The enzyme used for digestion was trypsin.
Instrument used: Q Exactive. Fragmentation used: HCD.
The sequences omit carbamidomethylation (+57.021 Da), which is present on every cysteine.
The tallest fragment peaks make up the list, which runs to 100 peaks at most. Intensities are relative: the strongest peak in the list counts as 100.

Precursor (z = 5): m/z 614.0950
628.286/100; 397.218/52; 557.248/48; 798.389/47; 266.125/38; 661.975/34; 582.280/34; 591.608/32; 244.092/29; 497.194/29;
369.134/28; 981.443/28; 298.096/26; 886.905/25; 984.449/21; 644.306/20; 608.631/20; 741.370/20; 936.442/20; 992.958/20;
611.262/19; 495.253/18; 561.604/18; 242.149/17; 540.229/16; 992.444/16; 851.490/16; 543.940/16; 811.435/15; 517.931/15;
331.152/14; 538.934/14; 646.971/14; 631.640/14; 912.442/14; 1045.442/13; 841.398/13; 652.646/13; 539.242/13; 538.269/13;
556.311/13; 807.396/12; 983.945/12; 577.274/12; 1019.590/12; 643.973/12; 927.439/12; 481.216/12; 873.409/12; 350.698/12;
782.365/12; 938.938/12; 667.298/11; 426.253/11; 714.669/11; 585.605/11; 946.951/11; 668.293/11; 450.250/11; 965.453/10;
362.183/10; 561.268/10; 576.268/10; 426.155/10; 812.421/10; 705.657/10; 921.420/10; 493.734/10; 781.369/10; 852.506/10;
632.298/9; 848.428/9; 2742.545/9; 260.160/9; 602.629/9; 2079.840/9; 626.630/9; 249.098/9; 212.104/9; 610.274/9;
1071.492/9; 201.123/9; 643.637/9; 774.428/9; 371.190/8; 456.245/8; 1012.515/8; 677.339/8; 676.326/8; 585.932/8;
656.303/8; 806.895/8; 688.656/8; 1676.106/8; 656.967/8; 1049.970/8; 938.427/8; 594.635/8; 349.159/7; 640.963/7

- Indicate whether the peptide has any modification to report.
  None to report.

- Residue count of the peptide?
  27 residues in total.

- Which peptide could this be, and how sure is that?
  NPHQALLHTANRPEDECVGEGLACHQL (0.99)

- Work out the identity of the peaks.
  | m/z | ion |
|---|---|
| 260.160 | y2 |
| 397.218 | y3 |
| 557.248 | y4 |
| 628.286 | y5 |
| 741.370 | y6 |
| 371.190 | y6(2+) |
| 798.389 | y7 |
| 927.439 | y8 |
| 984.449 | y9 |
| 212.104 | b2 |
| 349.159 | b3 |
| 774.428 | b7 |
| 456.245 | b8(2+) |
| 1012.515 | b9 |
| 912.442 | b16(2+) |
| 608.631 | b16(3+) |
| 992.444 | b17(2+) |
| 661.975 | b17(3+) |
| 936.442 | b25(3+) |
| 242.149 | y2-H2O |
| 539.242 | y4-H2O |
| 540.229 | y4-NH3 |
| 611.262 | y5-NH3 |
| 781.369 | y7-NH3 |
| 331.152 | b3-H2O |
| 644.306 | b6-NH3 |
| 983.945 | b17-NH3(2+) |
| 244.092 | GEG internal |
| 369.134 | ACH internal |
| 426.155 | CHQ internal |
| 497.194 | ACHQ internal |

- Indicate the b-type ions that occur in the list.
  b2, b3, b7, b8, b9, b16, b17 and b25.

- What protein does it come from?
  Receptor tyrosine-protein kinase erbB-2 (ERBB2, P04626), residues 488 to 514.

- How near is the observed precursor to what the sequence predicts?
  Referenced to the computed m/z of 614.0912, the error is +6.2 ppm.